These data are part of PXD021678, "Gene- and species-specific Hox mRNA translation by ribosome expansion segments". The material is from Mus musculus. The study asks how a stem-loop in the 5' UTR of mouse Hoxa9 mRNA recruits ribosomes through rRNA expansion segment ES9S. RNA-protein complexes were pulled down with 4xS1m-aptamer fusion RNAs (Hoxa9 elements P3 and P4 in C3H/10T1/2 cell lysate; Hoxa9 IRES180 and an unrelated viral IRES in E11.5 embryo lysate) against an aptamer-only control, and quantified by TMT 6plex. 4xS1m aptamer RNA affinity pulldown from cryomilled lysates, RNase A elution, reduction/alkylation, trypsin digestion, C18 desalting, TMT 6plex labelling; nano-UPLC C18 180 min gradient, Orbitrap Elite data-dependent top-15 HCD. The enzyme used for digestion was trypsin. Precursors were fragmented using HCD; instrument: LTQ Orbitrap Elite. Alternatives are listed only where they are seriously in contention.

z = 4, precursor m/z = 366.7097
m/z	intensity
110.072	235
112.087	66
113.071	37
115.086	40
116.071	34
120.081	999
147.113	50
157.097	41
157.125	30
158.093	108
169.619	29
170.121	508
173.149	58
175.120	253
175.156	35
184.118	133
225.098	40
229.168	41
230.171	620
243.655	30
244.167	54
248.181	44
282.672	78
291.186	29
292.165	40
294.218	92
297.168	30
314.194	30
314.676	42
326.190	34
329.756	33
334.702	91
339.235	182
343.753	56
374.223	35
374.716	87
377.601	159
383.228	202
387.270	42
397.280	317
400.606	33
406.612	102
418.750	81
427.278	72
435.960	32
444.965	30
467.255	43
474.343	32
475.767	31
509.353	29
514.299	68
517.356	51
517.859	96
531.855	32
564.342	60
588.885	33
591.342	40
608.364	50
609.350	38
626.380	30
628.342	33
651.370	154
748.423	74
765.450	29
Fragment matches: {"110.072": "imm(H)", "112.087": "imm(R-NH3)", "120.081": "imm(F)", "158.093": "y1-NH3", "175.120": "y1", "184.118": "b1++", "225.098": "internal SH", "230.171": "tag ion", "282.672": "y4-NH3++", "291.186": "y4++", "314.194": "y2-NH3", "314.676": "b3++", "326.190": "y5-NH3++", "334.702": "y5++", "339.235": "a1", "374.223": "y6-H2O++", "374.716": "y6-NH3++", "383.228": "y6++", "418.750": "y7++", "427.278": "y3-NH3", "467.255": "y8-NH3++", "475.767": "y8++", "514.299": "b2", "564.342": "y4-NH3", "591.342": "internal PSHIR", "628.342": "b3", "651.370": "y5-NH3", "748.423": "y6-NH3", "765.450": "y6"}
Potential peptides: {"[TMT6plex]-HFNAPSHIRR": "99%"}
Modifications: a TMT 6/10/11-plex tag on the N-terminus; Elemental formula: C62[13C]4H103N22[15N]O15; Precursor error: -0.8 ppm; Bond coverage: 7 of 9; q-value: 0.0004; Observed mass: 1462.810 Da; Order not shown by the fragments: H7-R9